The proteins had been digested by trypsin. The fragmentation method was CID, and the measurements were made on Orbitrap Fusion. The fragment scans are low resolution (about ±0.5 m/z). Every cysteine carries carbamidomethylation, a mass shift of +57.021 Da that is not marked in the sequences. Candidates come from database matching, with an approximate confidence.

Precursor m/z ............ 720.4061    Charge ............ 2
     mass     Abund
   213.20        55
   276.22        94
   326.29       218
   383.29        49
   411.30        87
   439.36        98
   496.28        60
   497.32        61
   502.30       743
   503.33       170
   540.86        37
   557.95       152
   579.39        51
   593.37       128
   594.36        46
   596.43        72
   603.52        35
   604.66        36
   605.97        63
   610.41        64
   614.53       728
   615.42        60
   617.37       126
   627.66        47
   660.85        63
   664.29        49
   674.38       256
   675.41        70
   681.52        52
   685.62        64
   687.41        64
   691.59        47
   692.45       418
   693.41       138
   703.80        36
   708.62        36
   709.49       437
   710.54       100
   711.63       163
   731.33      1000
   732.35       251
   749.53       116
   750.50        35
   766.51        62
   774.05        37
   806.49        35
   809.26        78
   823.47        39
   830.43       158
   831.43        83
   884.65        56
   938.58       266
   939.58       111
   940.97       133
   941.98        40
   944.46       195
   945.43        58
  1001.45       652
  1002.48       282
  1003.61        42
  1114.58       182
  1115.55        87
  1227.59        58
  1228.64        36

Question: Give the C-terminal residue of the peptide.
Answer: R (arginine).

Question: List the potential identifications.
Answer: VILIGNVGGDPETR [95%]

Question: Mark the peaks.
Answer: {"731.33": "y(7)", "502.30": "y(4)", "614.53": "y(12)^2+", "1001.45": "y(10)", "709.49": "b(7)", "692.45": "b(7)-NH3", "1002.48": "y(10) iso1", "938.58": "b(10)", "674.38": "y(6)", "732.35": "y(7) iso1", "326.29": "b(3)", "944.46": "y(9)", "1114.58": "y(11)", "503.33": "y(4) iso1", "711.63": "prec-H2O^2+", "830.43": "y(8)", "557.95": "y(11)^2+", "693.41": "b(7)-NH3 iso1", "593.37": "b(6)-NH3", "617.37": "y(5)", "749.53": "b(8)-NH3", "939.58": "b(10) iso1", "710.54": "b(7) iso1", "439.36": "b(4)", "276.22": "y(2)", "1115.55": "y(11) iso1", "411.30": "a(4)", "831.43": "y(8) iso1", "675.41": "y(6) iso1", "610.41": "b(6)", "766.51": "b(8)", "496.28": "b(5)", "1227.59": "y(12)", "945.43": "y(9) iso1", "213.20": "b(2)", "681.52": "a(7)", "691.59": "b(7)-H2O", "594.36": "b(6)-NH3 iso1", "823.47": "b(9)", "1228.64": "y(12) iso1", "806.49": "b(9)-NH3", "750.50": "b(8)-NH3 iso1"}